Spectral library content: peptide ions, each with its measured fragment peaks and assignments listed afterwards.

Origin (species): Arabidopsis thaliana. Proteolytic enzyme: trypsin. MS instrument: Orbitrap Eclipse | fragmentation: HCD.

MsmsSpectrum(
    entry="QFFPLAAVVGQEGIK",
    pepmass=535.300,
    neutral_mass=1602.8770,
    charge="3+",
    peaks={120.080: (10, "imm F"), 122.858: 5, 128.447: 5, 147.113: (6, "y1"), 151.226: 15, 151.235: 14, 151.259: 7, 151.267: 10, 151.529: 6, 153.315: 5, 170.117: 8, 183.150: (7, "internal PL-CO"), 211.143: (12, "internal PL"), 423.206: (17, "b3"), 446.263: (9, "y4"), 457.241: 8, 631.341: (100, "y6"), 633.338: (14, "b5"), 687.350: (11, "b6-NH3"), 704.373: (15, "b6"), 730.406: (63, "y7"), 747.420: (10, "a7"), 758.396: (9, "b7-NH3"), 775.414: (23, "b7"), 829.472: (18, "y8"), 1312.346: 9, 1492.966: 8}
)
Conf.: very high

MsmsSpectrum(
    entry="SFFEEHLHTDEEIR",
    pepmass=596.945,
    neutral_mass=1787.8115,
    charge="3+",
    peaks={101.451: 3, 110.071: (11, "imm H"), 120.072: 3, 120.080: (40, "imm F"), 136.212: 3, 140.657: 3, 144.080: 3, 162.091: 5, 169.098: 3, 175.118: (7, "y1"), 207.112: (100, "a2"), 212.361: 4, 235.107: (19, "b2"), 243.145: 7, 277.120: (6, "internal FE"), 288.202: (15, "y2"), 368.380: 4, 380.190: (5, "internal EHL"), 396.151: (6, "internal EEH"), 417.246: (5, "y3"), 447.178: 5, 458.612: 4, 485.284: 19, 518.910: (5, "y12^3+"), 543.221: (9, "internal FEEH"), 546.291: (10, "y4"), 575.282: (11, "y9^2+"), 628.307: 5, 630.802: (5, "y10-H2O^2+"), 639.806: (10, "y10^2+"), 640.298: 4, 656.302: 6, 661.312: (7, "y5"), 689.391: 4, 695.324: (10, "y11-H2O^2+"), 695.816: (8, "y11-NH3^2+"), 704.328: (8, "y11^2+"), 704.829: (10, "y11^2+ M+1"), 762.360: (16, "y6"), 768.853: (6, "y12-H2O^2+"), 769.859: 7, 776.414: 8, 777.862: (43, "y12^2+"), 851.892: 6, 899.421: (34, "y7"), 1012.508: (17, "y8"), 1153.755: 5}
)
Conf.: very high

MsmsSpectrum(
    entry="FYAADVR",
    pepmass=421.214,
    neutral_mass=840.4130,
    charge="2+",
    peaks={74.282: 16, 76.513: 12, 77.460: 13, 79.245: 12, 120.080: (100, "imm F"), 136.075: (64, "imm Y"), 141.103: 14, 144.053: 15, 147.076: 23, 148.800: 13, 167.553: 12, 175.119: (23, "y1"), 183.384: 15, 274.187: (53, "y2"), 283.145: (38, "a2"), 442.242: (40, "y4-H2O"), 460.250: (15, "y4"), 531.289: (22, "y5"), 694.355: (15, "y6"), 709.320: 14}
)
Conf.: very high

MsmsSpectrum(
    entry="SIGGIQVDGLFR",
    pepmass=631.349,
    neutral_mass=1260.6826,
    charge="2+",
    peaks={87.055: 3, 89.059: 3, 90.231: 2, 99.044: 3, 104.294: 2, 110.071: 5, 112.394: 3, 120.080: (10, "imm F"), 124.014: 3, 128.106: 4, 133.086: 4, 136.075: 7, 143.118: 5, 173.128: (100, "a2"), 175.118: (12, "y1"), 200.139: (9, "internal QV-CO"), 201.123: (20, "b2"), 211.109: 4, 228.133: (14, "internal QV"), 228.308: 4, 245.159: 4, 258.145: (7, "b3"), 297.154: (6, "b4-H2O"), 315.165: (13, "b4"), 322.186: (5, "y2"), 341.219: (5, "internal IQV"), 383.156: 4, 400.254: (9, "a5"), 408.723: (6, "y7-H2O^2+"), 428.248: (5, "b5"), 485.281: 17, 492.292: (47, "y4"), 547.236: 4, 607.320: (30, "y5"), 643.353: 4, 706.387: (38, "y6"), 707.399: 10, 776.409: 6, 817.425: (9, "y7-NH3"), 834.445: (56, "y7"), 928.481: 4, 947.534: (6, "y8"), 1004.555: (15, "y9"), 1061.573: (85, "y10")}
)
Conf.: very high